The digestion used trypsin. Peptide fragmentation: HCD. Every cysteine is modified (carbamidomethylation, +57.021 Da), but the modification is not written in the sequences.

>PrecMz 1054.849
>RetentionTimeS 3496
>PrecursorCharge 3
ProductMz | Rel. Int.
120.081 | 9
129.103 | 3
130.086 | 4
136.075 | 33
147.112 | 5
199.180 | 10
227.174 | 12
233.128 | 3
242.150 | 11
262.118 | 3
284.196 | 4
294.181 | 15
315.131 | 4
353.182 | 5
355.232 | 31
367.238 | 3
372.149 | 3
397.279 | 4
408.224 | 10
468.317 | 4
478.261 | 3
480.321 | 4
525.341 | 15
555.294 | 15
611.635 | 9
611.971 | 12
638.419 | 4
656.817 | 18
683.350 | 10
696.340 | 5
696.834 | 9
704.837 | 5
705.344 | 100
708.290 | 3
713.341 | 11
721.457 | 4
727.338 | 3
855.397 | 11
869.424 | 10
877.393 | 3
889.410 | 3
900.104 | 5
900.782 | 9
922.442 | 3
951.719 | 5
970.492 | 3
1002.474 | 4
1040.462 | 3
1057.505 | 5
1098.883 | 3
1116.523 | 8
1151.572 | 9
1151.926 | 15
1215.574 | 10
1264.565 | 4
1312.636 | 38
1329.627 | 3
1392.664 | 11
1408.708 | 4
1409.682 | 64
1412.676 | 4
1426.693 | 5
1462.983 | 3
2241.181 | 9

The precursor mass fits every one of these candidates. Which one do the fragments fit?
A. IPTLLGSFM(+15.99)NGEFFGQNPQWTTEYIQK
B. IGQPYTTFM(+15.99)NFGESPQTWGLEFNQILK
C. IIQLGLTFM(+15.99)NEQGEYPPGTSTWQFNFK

It's C: IIQLGLTFM(+15.99)NEQGEYPPGTSTWQFNFK. Matching the b and y ions to the spectrum gives 1 for A, 1 for B and 17 for C.

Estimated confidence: 99%
Ions assigned: 120.081 [immonium F], 129.103 [y1-H2O], 130.086 [y1-NH3], 136.075 [immonium Y], 147.112 [y1], 199.180 [a2], 227.174 [b2], 242.150 [internal IQ], 262.118 [internal FN], 284.196 [internal LGL], 294.181 [y2], 315.131 [internal EQG], 353.182 [internal PPGT], 355.232 [b3], 372.149 [internal NEQ], 408.224 [y3], 468.317 [b4], 525.341 [b5], 555.294 [y4], 638.419 [b6], 656.817 [y11²⁺], 683.350 [y5], 696.340 [y12-H2O²⁺], 696.834 [y12-NH3²⁺], 705.344 [y12²⁺], 721.457 [b7-H2O], 869.424 [y6], 1057.505 [y8], 1215.574 [y10], 1312.636 [y11], 1392.664 [y12-NH3], 1409.682 [y12]